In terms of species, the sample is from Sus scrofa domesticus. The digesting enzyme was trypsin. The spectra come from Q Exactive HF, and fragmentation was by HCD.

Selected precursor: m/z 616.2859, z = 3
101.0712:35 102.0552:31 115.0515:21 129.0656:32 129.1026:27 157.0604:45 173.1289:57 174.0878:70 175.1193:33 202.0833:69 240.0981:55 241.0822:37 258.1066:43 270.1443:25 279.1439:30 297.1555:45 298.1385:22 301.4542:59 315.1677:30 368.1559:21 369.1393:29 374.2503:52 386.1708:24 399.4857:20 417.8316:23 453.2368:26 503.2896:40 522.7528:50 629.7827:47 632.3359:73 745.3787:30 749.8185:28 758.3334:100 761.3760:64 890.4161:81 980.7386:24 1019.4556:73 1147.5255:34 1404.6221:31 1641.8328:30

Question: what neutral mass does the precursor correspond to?
Neutral mass: 1845.836 Da; formula: (m/z − 1.00728) × 3.

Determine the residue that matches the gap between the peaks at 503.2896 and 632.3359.
The gap comes to 129.0463. The residue that fits is glutamate (E), residue mass 129.0426.

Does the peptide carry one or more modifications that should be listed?
No modifications to list.

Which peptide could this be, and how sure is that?
NSLQEQQEEEEEARK (prob. 99%)

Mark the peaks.
imm(Q) (101.0712) | imm(E) (102.0552) | y1-H2O (129.1026) | a2 (174.0878) | b2 (202.0833) | internal-QE-H2O (240.0981) | internal-QE (258.1066) | b3-H2O (297.1555) | b3-NH3 (298.1385) | b3 (315.1677) | y3 (374.2503) | y4 (503.2896) | y10-NH3++ (629.7827) | y5 (632.3359) | y12-NH3++ (758.3334) | y6 (761.3760) | y7 (890.4161) | y8 (1019.4556) | y9 (1147.5255) | y11 (1404.6221)

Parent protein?
Myosin-10 (A0A480HB69), residues 1339 to 1353 (not unique: other genes encoding it, 15).

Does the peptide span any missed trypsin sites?
The sequence shows 1: after R14.